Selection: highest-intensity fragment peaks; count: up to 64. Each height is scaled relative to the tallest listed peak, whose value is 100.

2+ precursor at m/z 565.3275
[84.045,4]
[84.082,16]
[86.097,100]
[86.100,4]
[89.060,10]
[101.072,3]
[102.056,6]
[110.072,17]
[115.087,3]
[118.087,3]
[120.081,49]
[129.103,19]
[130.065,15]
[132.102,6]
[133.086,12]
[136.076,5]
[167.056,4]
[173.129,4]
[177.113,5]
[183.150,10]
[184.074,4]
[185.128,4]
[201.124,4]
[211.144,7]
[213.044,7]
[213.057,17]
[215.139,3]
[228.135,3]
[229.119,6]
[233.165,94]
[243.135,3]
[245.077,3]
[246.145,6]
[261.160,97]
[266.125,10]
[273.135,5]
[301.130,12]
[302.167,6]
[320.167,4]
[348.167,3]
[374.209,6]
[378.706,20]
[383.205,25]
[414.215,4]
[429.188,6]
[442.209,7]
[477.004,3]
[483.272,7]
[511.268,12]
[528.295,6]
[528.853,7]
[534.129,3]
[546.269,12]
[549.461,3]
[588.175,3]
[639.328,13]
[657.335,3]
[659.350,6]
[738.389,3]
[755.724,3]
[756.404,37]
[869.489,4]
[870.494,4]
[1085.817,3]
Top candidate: FLIPIYHQV
Reliability: 99%
Molecular formula: C57H84N12O12
Monoisotopic mass: 1128.6332 Da
Precursor error: +6.4 ppm
Bonds covered: 7 of 8
Protein match: Acetyl-CoA carboxylase 1 (ACACA, Q13085)
Location: 2174-2182
Organism: Homo sapiens
Precursor neutral mass: 1128.640 Da
Residues the ladder does not order: F1-L2
Assigned peaks: 84.05 [Q-NH3 immonium] | 86.10 [L/I immonium] | 101.07 [Q immonium] | 110.07 [H immonium] | 118.09 [y1] | 120.08 [F immonium] | 136.08 [Y immonium] | 183.15 [int. IP-CO] | 211.14 [int. IP] | 228.14 [y2-H2O] | 229.12 [y2-NH3] | 233.17 [a2] | 246.15 [y2] | 261.16 [b2] | 266.13 [int. HQ] | 273.14 [int. YH-CO] | 301.13 [int. YH] | 374.21 [int. PIY] | 378.71 [y6²⁺] | 383.21 [y3] | 414.22 [int. IYH] | 429.19 [int. YHQ] | 483.27 [y8-NH3²⁺] | 511.27 [int. PIYH] | 546.27 [y4] | 639.33 [int. PIYHQ] | 659.35 [y5] | 756.40 [y6] | 869.49 [y7] | 870.49 [y7 isotope]

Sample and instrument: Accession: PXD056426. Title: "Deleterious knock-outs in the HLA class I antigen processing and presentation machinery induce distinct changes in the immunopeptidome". Sample organism: Homo sapiens. Conditions of this sample: strain: HAP1; material: cultured cells; extract: HLA class I immunopeptides (W6/32 immunoprecipitation). Measurement was carried out with no protease digestion. Setup: Q Exactive HF, HCD.